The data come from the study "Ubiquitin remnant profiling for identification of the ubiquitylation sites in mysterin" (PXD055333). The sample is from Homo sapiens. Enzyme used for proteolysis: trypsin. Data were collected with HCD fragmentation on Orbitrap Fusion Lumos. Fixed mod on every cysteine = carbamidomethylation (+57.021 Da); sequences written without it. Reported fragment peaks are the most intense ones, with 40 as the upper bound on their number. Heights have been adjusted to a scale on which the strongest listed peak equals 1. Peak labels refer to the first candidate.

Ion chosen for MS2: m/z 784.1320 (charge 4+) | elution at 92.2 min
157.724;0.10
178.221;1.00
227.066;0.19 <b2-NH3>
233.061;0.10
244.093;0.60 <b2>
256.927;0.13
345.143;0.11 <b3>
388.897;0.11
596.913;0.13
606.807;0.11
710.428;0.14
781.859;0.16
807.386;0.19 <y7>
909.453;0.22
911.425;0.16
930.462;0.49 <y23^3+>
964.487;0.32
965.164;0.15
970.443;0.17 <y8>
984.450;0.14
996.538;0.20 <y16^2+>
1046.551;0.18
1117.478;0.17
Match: DQTPDENDQVIVK(+114.04)IIGHFYASQM(+15.99)AQR (60%)